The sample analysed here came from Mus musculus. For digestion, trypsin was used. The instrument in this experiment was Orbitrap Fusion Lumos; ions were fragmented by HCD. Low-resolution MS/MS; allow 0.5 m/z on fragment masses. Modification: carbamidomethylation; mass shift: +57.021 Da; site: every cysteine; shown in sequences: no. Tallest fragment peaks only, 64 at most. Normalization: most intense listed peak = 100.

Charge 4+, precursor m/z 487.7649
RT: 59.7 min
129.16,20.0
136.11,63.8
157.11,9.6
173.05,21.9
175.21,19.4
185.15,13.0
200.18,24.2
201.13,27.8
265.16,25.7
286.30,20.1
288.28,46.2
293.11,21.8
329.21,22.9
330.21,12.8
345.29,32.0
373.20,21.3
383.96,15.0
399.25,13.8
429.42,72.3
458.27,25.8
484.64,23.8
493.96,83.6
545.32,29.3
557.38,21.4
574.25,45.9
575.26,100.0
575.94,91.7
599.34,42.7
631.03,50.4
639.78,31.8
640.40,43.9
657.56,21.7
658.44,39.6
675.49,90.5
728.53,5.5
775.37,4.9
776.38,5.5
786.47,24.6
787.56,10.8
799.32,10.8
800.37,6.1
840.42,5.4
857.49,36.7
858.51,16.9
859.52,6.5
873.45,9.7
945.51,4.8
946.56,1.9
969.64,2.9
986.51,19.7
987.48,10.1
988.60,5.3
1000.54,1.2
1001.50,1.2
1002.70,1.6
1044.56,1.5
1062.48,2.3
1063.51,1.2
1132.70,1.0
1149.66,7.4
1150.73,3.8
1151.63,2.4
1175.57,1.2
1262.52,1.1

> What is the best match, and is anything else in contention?
DKEIIAEYEAQIKEIR
Conf.: confident, 99%

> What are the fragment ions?
imm. Y 136.11, y1-18 157.11, y1 175.21, y2 288.28, a3 345.29, b3 373.20, y9^3 383.96, y3-18 399.25, y7^2 429.42, a4 458.27, y8^2 493.96, y4 545.32, y9^2 575.26, b5 599.34, y10^2 639.78, y5 658.44, y11^2 675.49, y6 786.47, y6+i 787.56, b7 799.32, b7+i 800.37, y7-17 840.42, y7 857.49, y7+i 858.51, b8-17 945.51, b8-17+i 946.56, y8-17 969.64, y8 986.51, y8+i 987.48, y9 1149.66, y9+i 1150.73

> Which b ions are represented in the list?
b3, b5 and b7.

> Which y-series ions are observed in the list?
y1, y2, y4, y5, y6, y7, y8, y9, y10 and y11.